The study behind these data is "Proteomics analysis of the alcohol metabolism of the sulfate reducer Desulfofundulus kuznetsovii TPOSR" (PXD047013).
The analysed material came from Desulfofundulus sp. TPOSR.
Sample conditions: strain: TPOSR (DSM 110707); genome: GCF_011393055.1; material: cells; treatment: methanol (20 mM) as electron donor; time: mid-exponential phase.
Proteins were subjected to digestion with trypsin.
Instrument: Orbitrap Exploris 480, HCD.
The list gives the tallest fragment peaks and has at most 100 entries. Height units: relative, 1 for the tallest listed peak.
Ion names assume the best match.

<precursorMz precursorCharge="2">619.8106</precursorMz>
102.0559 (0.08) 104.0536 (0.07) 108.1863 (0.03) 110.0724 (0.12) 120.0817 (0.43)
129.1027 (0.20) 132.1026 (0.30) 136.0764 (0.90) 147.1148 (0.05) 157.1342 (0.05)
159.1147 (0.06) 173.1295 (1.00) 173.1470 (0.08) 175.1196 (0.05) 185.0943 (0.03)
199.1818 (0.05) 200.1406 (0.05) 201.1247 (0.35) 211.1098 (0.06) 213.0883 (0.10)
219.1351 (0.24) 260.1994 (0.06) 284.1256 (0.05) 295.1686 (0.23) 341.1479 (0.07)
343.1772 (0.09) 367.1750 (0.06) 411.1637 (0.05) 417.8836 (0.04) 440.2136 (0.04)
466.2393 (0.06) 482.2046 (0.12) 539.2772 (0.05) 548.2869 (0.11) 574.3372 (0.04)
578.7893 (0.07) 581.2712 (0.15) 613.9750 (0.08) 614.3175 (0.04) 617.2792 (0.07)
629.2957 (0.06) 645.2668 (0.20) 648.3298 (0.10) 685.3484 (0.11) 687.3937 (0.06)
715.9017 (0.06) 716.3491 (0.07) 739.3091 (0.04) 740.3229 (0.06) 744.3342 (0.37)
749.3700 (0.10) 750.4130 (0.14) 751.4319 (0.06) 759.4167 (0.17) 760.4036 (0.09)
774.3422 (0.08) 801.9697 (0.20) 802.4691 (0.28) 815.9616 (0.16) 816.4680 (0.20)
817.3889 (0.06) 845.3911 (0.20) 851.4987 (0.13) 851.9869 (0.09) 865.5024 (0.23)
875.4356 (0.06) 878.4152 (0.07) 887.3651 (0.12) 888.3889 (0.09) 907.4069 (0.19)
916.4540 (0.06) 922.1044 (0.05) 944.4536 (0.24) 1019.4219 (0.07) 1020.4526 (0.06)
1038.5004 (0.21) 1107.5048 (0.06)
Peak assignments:
- 110.07: Imm-H
- 132.10: y1
- 136.08: Imm-Y
- 173.13: a2
- 201.12: b2
- 295.17: y2
- 367.18: internal TGHA
- 411.16: internal DTGH
- 760.40: y7
- 774.34: b7
- 817.39: a8
- 845.39: b8
- 875.44: y8
- 916.45: a9
- 944.45: b9
- 1038.50: y9
- 1107.50: b10
Top candidate: SLYDTGHAVYL
ID confidence: 99%
Modifications: none
Mass error: +7.1 ppm
Cleavages seen: 7 of 10
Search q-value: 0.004
Residues whose order the peaks leave open: S1-L2, T5-H7